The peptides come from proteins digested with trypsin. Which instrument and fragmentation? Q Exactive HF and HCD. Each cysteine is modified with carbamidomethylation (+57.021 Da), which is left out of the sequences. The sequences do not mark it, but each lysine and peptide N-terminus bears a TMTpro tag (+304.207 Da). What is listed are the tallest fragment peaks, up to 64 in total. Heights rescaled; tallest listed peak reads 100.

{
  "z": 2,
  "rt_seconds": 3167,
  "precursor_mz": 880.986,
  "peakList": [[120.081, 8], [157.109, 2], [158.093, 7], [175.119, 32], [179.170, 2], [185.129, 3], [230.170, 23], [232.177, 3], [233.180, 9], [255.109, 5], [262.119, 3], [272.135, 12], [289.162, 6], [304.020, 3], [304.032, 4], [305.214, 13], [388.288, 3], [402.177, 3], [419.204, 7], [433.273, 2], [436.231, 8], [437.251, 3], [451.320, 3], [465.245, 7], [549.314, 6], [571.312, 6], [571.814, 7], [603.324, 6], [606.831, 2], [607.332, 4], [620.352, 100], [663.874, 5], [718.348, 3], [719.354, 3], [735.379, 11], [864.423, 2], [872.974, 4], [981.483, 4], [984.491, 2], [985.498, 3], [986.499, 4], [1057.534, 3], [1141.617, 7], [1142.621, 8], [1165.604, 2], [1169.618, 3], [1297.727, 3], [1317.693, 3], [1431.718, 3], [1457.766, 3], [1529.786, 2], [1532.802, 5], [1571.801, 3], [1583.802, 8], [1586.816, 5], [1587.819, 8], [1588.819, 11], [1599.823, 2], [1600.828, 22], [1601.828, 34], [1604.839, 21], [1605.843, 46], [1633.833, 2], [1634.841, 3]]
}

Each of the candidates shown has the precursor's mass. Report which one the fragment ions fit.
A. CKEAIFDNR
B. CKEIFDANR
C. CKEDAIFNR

The answer is C, CKEDAIFNR.

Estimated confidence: very high, 99%
Annotated peaks: 175.119 is y1 +R, 289.162 is y2 +N, 436.231 is y3 +F, 549.314 is y4 +I, 620.352 is y5 +A, 735.379 is y6 +D, 864.423 is y7 +E, 465.245 is b1 +C, 1141.617 is b4 +KED, 571.312 is b4++, 606.831 is b5++ +A, 157.109 is y1-H2O, 158.093 is y1-NH3, 272.135 is y2-NH3, 419.204 is y3-NH3, 603.324 is y5-NH3, 718.348 is y6-NH3, 437.251 is a1, 185.129 is int(AI), 262.119 is int(FN), 120.081 is F immonium, 305.214 is whole tag, 571.814 is b4++ M+1, 1142.621 is b4 M+1